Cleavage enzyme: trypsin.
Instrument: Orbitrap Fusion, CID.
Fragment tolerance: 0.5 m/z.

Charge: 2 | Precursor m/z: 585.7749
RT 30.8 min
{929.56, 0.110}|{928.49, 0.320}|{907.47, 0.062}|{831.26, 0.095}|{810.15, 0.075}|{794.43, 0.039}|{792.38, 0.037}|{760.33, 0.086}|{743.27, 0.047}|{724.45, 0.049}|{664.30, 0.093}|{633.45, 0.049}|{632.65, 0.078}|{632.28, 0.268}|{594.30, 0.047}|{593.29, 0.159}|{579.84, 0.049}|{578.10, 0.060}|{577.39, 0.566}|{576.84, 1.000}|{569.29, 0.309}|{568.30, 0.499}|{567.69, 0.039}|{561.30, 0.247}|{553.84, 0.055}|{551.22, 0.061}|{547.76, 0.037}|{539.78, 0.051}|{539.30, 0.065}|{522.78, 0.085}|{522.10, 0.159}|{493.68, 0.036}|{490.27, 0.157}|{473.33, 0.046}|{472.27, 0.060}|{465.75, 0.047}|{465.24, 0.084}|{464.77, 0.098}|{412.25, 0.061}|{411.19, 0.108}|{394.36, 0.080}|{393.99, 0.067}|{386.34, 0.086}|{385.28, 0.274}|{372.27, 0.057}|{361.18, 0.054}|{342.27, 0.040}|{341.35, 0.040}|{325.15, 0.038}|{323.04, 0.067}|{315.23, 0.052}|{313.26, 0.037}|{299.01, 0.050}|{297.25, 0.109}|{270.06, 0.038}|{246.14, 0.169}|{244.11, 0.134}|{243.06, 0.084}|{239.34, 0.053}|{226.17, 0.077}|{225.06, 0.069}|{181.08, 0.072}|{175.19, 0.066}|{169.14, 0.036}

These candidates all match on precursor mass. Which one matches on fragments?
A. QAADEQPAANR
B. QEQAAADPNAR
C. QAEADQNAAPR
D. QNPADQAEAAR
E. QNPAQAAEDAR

Option E, QNPAQAAEDAR.

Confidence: 99%
Identified fragments: y1 at 175.19, b2-H2O at 225.06, b2-NH3 at 226.17, b2 at 243.06, y2 at 246.14, b3-NH3 at 323.04, y3 at 361.18, b4 at 411.19, y9++ at 464.77, y4-H2O at 472.27, y4 at 490.27, b5 at 539.30, y5 at 561.30, p-H2O++ at 576.84, b6-NH3 at 593.29, b6-NH3 isotope at 594.30, y6 at 632.28, b7-NH3 at 664.30, y7-NH3 at 743.27, y7 at 760.33, b8-H2O at 792.38, y8 at 831.26, b9-H2O at 907.47, y9 at 928.49, y9 isotope at 929.56